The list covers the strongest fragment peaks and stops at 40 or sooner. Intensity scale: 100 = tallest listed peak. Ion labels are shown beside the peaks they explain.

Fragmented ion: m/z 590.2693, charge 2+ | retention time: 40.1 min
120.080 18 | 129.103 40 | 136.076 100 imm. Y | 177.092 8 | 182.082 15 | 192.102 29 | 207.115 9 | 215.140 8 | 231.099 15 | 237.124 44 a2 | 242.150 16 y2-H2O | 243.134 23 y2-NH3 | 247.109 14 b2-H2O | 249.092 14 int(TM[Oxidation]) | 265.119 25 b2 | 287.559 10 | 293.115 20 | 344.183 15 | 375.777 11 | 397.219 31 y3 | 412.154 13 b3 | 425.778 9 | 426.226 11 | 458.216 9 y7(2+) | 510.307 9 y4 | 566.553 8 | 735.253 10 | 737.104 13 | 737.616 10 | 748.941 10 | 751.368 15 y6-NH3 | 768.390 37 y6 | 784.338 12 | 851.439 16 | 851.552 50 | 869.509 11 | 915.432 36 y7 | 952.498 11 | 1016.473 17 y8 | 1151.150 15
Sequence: YTM[Oxidation]EELHQL
P(correct): 99%
Modified residues: oxidation on M3
Theoretical neutral mass: 1178.5278 Da
Bond coverage: 5 of 8
From protein: Nuclear receptor ROR-beta (RORB, Q92753)
Precursor neutral mass: 1178.524 Da
Stretches of unproven order: H7-L9

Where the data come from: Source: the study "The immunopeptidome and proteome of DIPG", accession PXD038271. The specimen is from Homo sapiens. Experimental condition: strain: SU-DIPG35; material: cultured cells; health: diffuse intrinsic pontine glioma; medium: tumor stem medium; extract: HLA-A2 peptide pull-down (BB7.2); method: Q Exactive Plus, nanoLC-MS/MS DDA. Protease treatment was omitted before the peptides were measured.